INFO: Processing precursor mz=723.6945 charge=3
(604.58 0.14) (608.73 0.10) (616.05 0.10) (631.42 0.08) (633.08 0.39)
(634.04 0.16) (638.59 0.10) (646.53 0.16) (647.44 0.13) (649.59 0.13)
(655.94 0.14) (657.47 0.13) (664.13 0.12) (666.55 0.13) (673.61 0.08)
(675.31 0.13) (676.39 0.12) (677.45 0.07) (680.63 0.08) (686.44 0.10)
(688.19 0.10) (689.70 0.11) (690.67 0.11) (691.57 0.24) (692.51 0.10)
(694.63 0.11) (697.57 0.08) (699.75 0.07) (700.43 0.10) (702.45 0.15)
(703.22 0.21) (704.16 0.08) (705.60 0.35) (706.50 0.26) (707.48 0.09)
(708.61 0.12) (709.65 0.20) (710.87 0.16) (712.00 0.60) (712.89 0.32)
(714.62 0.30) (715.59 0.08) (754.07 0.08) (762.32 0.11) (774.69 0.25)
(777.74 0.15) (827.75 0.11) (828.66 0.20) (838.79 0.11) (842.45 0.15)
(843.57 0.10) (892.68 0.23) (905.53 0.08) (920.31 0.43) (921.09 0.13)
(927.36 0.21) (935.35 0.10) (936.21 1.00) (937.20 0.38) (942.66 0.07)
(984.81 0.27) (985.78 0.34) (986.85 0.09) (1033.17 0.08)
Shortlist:
* NSEYQLGIGHNNPVTELQR, probability 0.99
Modified residues: none; Calculated mass: 2168.0610 Da; Precursor mass error: +0.3 ppm; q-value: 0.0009
Fragment assignments: y10(2+) 604.58, y11(2+) 633.08, b14(2+) 762.32, y14(2+) 774.69, y7 842.45, y7 iso1 843.57, b8 905.53, y16(2+) 920.31

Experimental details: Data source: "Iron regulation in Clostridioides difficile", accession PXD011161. Sample: Clostridioides difficile 050-P50-2011. Experimental condition: material: cells (cytoplasmic proteome); genotype: wild type; treatment: low iron; dose: 0.2 µM iron; time: exponential growth phase; medium: Clostridium difficile minimal medium (CDMM). Proteins were proteolysed with trypsin. Recorded with CID fragmentation (instrument: LTQ Orbitrap Elite). Fragment masses are of low resolution, good to about 0.5 m/z.